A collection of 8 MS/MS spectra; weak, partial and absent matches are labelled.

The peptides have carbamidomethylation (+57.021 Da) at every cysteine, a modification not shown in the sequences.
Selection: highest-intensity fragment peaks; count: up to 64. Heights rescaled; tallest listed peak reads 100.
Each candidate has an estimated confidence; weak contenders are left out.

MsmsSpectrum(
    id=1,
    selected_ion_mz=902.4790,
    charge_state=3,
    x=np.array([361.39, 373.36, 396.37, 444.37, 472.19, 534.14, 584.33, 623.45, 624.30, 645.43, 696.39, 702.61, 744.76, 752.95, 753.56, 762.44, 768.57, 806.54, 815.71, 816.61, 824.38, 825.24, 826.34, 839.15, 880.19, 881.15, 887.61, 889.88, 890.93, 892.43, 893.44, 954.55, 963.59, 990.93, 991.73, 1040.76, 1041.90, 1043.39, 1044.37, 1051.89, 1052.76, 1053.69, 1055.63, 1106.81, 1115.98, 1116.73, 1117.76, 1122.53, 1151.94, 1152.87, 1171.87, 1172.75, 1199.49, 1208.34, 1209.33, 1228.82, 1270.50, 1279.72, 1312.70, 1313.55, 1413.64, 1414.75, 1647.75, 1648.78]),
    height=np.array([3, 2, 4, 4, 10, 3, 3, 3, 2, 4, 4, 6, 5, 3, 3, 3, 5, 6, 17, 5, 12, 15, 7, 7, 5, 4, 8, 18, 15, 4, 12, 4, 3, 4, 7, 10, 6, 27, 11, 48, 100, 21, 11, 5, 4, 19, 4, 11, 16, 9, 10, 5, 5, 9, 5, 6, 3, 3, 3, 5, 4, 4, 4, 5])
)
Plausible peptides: {"GMVLAKPGSITPHTNFEAEVYVLTK as its M+3 isotope": "70%", "GMVLAKPGSITPHTN(deam)FEAEVYVLTK as its M+2 isotope": "25%"}
Either deamidation, or the instrument picked a heavier isotope.
Source protein: Elongation factor Tu (tuf, B1XI63)
What each peak is for the first candidate: 361.39 = y3 | 623.45 = y5 | 1312.70 = y11 | 1413.64 = y12 | 1647.75 = y14 | 1151.94 = y21++ | 1208.34 = y22++ | 472.19 = b5 | 954.55 = b10 | 1055.63 = b11 | 645.43 = b13++ | 752.95 = b15++ | 1040.76 = b20++ | 1122.53 = b21++ | 1171.87 = b22++ | 815.71 = y14-H2O++ | 1043.39 = y19-H2O++ | 373.36 = a4 | 444.37 = a5 | 824.38 = y14++ or b9-NH3 | 1051.89 = y9 or y19++ | 1414.75 = y12 M+1

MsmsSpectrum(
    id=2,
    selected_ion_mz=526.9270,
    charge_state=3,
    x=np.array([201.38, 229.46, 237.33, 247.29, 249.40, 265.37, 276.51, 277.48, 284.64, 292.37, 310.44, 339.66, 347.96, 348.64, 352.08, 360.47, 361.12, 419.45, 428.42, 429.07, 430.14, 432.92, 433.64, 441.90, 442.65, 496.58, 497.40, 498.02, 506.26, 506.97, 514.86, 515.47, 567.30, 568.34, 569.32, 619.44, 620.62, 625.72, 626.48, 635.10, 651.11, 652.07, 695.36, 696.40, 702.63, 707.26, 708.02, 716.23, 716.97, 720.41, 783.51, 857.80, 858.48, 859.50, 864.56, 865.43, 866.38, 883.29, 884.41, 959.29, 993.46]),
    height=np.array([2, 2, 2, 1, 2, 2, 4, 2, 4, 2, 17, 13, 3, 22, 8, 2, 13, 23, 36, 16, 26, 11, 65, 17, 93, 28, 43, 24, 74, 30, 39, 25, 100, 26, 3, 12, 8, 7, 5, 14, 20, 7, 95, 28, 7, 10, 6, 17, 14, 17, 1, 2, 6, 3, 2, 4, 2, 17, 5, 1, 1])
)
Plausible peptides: {"FKDLDTYQAWYK as its M+1 isotope": "99%"}
Intensity explained: 56%
Cleavages seen: 5 of 11
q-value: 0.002
Source protein: N-acetyl-gamma-glutamyl-phosphate reductase (argC, B1XIA1)
Order not fixed by the main ion series: F1-D5, A9-W10, Y11-K12
What each peak is: 567.30 = y4 | 695.36 = y5 | 858.48 = y6 | 430.14 = y6++ | 619.44 = b5 | 720.41 = b6 | 361.12 = b6++ | 883.29 = b7 | 442.65 = b7++ | 506.26 = b8++ | 635.10 = b10++ | 865.43 = b7-H2O | 497.40 = b8-H2O++ | 310.44 = b5++ or y2 | 716.23 = y11++ or b11++ | 568.34 = y4 M+1 | 696.40 = y5 M+1 | 859.50 = y6 M+1 | 884.41 = b7 M+1

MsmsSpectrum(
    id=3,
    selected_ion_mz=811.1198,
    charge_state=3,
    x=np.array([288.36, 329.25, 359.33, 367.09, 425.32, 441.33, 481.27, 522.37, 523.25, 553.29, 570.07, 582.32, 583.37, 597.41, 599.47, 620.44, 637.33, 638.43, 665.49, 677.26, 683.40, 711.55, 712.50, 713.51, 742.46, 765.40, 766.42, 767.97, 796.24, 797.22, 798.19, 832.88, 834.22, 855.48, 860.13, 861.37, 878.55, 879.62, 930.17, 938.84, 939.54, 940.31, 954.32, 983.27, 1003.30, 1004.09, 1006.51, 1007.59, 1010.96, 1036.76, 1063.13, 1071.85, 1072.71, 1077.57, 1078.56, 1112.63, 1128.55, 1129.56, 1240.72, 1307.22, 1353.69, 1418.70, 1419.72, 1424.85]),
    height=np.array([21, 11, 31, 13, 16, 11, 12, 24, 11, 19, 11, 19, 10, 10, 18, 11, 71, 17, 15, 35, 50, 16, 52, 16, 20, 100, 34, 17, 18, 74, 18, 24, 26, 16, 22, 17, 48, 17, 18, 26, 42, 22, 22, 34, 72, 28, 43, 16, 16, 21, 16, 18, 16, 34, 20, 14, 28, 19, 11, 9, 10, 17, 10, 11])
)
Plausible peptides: {"LMLLQIVTAEQLAQLQDYALR as its M+1 isotope": "99%"}
Intensity explained: 50%
Cleavages seen: 13 of 20
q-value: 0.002
Source protein: Phosphoribosylaminoimidazole-succinocarboxamide synthase (purC, B1XNE9)
Order not fixed by the main ion series: L1-Q5, V7-E10
What each peak is: 288.36 = y2 | 359.33 = y3 | 522.37 = y4 | 637.33 = y5 | 765.40 = y6 | 878.55 = y7 | 1006.51 = y8 | 1077.57 = y9 | 860.13 = y15++ | 599.47 = b5 | 712.50 = b6 | 1112.63 = b10 | 1240.72 = b11 | 1353.69 = b12 | 677.26 = b12++ | 1424.85 = b13 | 1036.76 = b18++ | 1128.55 = b20++ | 582.32 = b5-NH3 | 767.97 = b14-H2O++ | 1063.13 = b19-H2O++ | 523.25 = y4 M+1 | 583.37 = b5-NH3 M+1 | 638.43 = y5 M+1 | 713.51 = b6 M+1 | 766.42 = y6 M+1 | 879.62 = y7 M+1 | 1007.59 = y8 M+1 | 1078.56 = y9 M+1

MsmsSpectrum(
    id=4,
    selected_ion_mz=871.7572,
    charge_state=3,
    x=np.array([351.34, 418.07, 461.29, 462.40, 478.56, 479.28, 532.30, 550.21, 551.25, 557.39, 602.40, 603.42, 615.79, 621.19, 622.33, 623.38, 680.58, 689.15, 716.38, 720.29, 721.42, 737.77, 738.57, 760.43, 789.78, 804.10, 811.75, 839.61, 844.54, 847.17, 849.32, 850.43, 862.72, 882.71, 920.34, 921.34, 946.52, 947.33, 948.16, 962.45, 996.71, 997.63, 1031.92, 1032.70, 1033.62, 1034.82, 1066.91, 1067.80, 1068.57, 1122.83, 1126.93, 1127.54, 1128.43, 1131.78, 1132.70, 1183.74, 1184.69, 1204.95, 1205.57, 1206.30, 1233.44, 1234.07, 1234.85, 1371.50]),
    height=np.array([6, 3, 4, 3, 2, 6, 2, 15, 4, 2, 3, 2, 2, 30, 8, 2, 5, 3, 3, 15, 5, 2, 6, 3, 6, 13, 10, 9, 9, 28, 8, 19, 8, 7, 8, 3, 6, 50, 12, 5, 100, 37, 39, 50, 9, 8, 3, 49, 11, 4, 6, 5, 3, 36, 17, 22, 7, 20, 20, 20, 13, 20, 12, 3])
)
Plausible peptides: {"FVLGEGIEKKEEDFAAEVAAQM(ox)GQ as its M+1 isotope": "99%"}
Intensity explained: 59%
Cleavages seen: 15 of 23
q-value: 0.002
Source protein: Elongation factor Ts (tsf, B1XQQ0)
Order not fixed by the main ion series: F1-V2, G4-I7, E8-E11, F14-A15
What each peak is: 479.28 = y4 | 550.21 = y5 | 621.19 = y6 | 720.29 = y7 | 849.32 = y8 | 920.34 = y9 | 1126.93 = y21++ | 1183.74 = y22++ | 716.38 = b7 | 615.79 = b11++ | 680.58 = b12++ | 737.77 = b13++ | 847.17 = b15++ | 882.71 = b16++ | 947.33 = b17++ | 996.71 = b18++ | 1031.92 = b19++ | 1067.80 = b20++ | 1131.78 = b21++ | 1204.95 = b22++ | 804.10 = b22+++ | 1234.07 = b23++ | 532.30 = y5-H2O | 622.33 = y6 M+1 | 721.42 = y7 M+1 | 921.34 = y9 M+1

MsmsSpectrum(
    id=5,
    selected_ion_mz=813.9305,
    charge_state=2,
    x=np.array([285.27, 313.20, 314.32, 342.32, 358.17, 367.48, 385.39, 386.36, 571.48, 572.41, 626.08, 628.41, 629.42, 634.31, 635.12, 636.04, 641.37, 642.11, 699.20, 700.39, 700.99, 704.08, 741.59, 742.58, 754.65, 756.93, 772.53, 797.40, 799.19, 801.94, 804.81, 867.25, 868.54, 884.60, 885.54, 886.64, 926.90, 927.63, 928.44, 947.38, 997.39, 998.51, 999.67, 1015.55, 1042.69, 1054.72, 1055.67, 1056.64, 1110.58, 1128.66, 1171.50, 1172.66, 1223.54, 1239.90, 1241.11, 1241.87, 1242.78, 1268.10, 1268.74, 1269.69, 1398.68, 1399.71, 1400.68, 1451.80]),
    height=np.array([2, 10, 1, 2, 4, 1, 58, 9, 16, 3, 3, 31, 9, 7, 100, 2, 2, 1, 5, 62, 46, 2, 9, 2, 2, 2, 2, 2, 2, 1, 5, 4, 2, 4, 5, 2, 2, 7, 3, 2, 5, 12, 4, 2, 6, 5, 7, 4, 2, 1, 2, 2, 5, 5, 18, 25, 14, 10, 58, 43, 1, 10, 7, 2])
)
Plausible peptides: {"ILMPEDWIGWPLR as its M+1 isotope": "99%"}
Intensity explained: 75%
Cleavages seen: 9 of 12
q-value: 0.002
Source protein: NAD(P)H-quinone oxidoreductase subunit J (ndhJ, Q8KX38)
Order not fixed by the main ion series: P4-E5, P11-R13
What each peak is: 385.39 = y3 | 571.48 = y4 | 628.41 = y5 | 741.59 = y6 | 927.63 = y7 | 1042.69 = y8 | 1268.74 = y10 | 635.12 = y10++ | 1399.71 = y11 | 700.39 = y11++ | 756.93 = y12++ | 885.54 = b7 | 998.51 = b8 | 1055.67 = b9 | 1241.87 = b10 | 626.08 = y10-H2O++ | 868.54 = b7-NH3 | 386.36 = y3 M+1 | 572.41 = y4 M+1 | 629.42 = y5 M+1 | 742.58 = y6 M+1 | 886.64 = b7 M+1 | 928.44 = y7 M+1 | 999.67 = b8 M+1 | 1056.64 = b9 M+1 | 1242.78 = b10 M+1 | 1269.69 = y10 M+1 | 1400.68 = y11 M+1

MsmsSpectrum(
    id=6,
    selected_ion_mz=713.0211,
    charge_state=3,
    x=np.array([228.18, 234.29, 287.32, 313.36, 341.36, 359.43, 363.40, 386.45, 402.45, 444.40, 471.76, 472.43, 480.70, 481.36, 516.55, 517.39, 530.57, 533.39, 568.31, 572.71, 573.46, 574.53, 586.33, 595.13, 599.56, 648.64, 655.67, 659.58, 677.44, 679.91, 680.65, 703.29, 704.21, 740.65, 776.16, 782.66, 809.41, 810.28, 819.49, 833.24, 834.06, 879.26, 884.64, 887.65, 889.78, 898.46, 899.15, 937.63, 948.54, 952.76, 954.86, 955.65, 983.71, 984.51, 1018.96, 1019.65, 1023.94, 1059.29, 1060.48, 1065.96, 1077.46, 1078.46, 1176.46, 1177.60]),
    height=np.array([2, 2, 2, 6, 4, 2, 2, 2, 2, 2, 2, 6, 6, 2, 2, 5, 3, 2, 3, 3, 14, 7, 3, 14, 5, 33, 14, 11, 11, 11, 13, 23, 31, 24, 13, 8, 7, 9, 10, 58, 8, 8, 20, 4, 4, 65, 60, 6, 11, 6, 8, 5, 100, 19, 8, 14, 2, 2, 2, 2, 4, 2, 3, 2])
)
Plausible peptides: {"VAGLMNAFRVEEDMPIESK as its M+1 isotope": "99%"}
Intensity explained: 56%
Cleavages seen: 15 of 18
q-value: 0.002
Source protein: Protein translocase subunit SecA (secA, B1XL02)
Order not fixed by the main ion series: F8-R9, P15-I16, S18-K19
What each peak is: 234.29 = y2 | 573.46 = y5 | 704.21 = y6 | 819.49 = y7 | 948.54 = y8 | 1077.46 = y9 | 1176.46 = y10 | 740.65 = y12++ | 776.16 = y13++ | 833.24 = y14++ | 898.46 = y15++ | 599.56 = y15+++ | 983.71 = y17++ | 679.91 = y18+++ | 228.18 = b3 | 341.36 = b4 | 472.43 = b5 | 586.33 = b6 | 595.13 = b11++ | 659.58 = b12++ | 782.66 = b14++ | 887.65 = b16++ | 568.31 = b6-H2O | 574.53 = y5 M+1 | 1078.46 = y9 M+1 | 1177.60 = y10 M+1

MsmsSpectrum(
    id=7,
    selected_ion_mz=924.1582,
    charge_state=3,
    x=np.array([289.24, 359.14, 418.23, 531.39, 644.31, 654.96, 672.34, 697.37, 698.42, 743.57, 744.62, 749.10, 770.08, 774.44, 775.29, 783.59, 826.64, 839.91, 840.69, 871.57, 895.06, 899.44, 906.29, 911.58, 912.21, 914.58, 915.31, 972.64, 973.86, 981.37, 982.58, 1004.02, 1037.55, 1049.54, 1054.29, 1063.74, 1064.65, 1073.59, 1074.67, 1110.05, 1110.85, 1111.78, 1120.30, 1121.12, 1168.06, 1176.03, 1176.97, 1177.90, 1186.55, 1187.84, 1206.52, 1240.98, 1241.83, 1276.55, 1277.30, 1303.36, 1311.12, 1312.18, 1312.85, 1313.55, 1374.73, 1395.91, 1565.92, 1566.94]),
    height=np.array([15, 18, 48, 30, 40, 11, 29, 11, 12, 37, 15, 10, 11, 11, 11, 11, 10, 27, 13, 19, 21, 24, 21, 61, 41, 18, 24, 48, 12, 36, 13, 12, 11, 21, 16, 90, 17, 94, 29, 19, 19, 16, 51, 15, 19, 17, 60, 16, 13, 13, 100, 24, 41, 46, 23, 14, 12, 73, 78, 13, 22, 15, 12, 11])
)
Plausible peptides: {"LNMPDTPVIEGDITSITTQVILEAAK as its M+1 isotope": "99%"}
Intensity explained: 60%
Cleavages seen: 16 of 25
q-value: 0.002
Source protein: Type II methyltransferase M.AquIA (aquIMA, P34882)
Order not fixed by the main ion series: L1-M3, P4-T6, P7-I9, E10-I13
What each peak is: 289.24 = y3 | 418.23 = y4 | 531.39 = y5 | 644.31 = y6 | 743.57 = y7 | 871.57 = y8 | 972.64 = y9 | 1073.59 = y10 | 1186.55 = y11 | 1374.73 = y13 | 895.06 = y17++ | 1049.54 = y20++ | 1206.52 = y23++ | 359.14 = b3 | 672.34 = b6 | 981.37 = b9 | 698.42 = b13++ | 749.10 = b14++ | 899.44 = b17++ | 1063.74 = b20++ | 1120.30 = b21++ | 1176.97 = b22++ | 1276.55 = b24++ | 1312.18 = b25++ | 783.59 = b15-H2O++ | 839.91 = b16-H2O++ | 1303.36 = b25-H2O++ | 1074.67 = y10 M+1

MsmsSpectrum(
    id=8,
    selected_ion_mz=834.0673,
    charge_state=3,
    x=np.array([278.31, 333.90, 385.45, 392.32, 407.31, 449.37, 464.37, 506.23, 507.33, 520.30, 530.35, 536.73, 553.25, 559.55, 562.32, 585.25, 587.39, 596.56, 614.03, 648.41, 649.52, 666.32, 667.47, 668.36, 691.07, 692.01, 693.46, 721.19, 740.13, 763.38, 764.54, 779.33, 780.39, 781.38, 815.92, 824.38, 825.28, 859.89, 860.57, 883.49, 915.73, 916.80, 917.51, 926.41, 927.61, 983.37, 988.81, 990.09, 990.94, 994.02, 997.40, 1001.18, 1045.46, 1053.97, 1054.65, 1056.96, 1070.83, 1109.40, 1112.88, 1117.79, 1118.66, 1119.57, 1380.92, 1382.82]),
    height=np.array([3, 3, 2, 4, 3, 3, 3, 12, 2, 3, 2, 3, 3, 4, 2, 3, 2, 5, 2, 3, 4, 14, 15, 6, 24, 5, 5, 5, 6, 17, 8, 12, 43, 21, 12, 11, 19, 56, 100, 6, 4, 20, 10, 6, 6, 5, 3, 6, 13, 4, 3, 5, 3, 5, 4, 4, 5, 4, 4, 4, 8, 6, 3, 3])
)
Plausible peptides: {"NYELFLPQLPDEIFLCGGGCR as its M+2 isotope": "98%"}
Intensity explained: 65%
Cleavages seen: 10 of 20
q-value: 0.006
Source protein: Anhydro-N-acetylmuramic acid kinase (anmK, B1XMP0)
Order not fixed by the main ion series: N1-E3, P7-L9, P10-I13, G19-R21
What each peak is: 392.32 = y3 | 506.23 = y5 | 666.32 = y6 | 779.33 = y7 | 926.41 = y8 | 691.07 = y12++ | 859.89 = y15++ | 990.09 = y17++ | 407.31 = b3 | 520.30 = b4 | 667.47 = b5 | 780.39 = b6 | 1118.66 = b9 | 860.57 = b14++ | 763.38 = b6-NH3 | 916.80 = y16++ or b15++ | 507.33 = y5 M+1 | 668.36 = b5 M+1 | 764.54 = b6-NH3 M+1 | 781.38 = b6 M+1 | 1119.57 = b9 M+1

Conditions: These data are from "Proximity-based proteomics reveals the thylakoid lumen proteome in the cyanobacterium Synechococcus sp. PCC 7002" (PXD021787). The study's record names Synechococcus sp. and Picosynechococcus sp. PCC 7002. APEX2 proximity labelling was used to map the thylakoid lumen proteome of the cyanobacterium Synechococcus sp. PCC 7002. Biotinylated proteins from cells expressing lumen-targeted PsbU-APEX2 were compared with those from cells expressing cytoplasmic GFP-APEX2 (two independent samples each) by label-free proteomics. Proteolysis: trypsin. The spectra were recorded on Q Exactive HF-X. Fragment masses are of low resolution, good to about 0.5 m/z.